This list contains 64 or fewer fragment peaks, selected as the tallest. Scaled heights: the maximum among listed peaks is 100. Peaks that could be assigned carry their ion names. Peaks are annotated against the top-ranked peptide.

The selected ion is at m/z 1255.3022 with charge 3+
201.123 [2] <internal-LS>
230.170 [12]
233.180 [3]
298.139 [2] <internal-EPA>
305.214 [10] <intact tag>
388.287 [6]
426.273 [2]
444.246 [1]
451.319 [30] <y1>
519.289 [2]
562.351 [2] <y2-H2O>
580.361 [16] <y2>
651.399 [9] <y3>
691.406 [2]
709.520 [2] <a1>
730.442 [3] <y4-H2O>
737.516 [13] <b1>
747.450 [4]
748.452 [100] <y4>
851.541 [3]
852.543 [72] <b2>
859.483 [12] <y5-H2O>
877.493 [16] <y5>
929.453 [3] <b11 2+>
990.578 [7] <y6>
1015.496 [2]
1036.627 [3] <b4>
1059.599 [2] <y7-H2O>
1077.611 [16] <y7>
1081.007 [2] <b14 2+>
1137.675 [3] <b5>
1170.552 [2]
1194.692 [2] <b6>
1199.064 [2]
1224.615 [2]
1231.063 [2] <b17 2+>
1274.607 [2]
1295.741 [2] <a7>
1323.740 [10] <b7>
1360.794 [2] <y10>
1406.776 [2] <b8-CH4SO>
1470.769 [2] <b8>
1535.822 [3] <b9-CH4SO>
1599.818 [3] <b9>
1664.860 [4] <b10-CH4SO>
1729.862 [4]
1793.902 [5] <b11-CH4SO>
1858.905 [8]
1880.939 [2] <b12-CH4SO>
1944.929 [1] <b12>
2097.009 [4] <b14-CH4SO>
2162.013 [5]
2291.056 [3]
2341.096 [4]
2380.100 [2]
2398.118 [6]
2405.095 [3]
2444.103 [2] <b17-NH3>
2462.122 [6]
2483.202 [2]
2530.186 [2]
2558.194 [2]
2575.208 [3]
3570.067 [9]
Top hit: [TMTpro]-K[TMTpro]DPSTGEM[Oxidation]EEESTDENGLLSLEPAEK[TMTpro], probability 99%
Modified residues: a TMTpro tag on the N-terminus, a TMTpro tag on K1, oxidation on M8 and a TMTpro tag on K26
Chemical formula: C140[13C]21H262N32[15N]6O61S
Precursor error: +0.9 ppm
Matched intensity: 78%
Cleavages seen: 20 of 25
Precursor neutral mass: 3762.885 Da
Stretches of unproven order: P3-S4, T13-D14, E15-N16

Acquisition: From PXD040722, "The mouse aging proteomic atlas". The origin of the sample is Mus musculus. Conditions of this sample: strain: C57BL/6J; genotype: wild type; mixed in run: ages 6, 15, 24 and 30 months. The protease used was trypsin. The instrument was Orbitrap Fusion Lumos.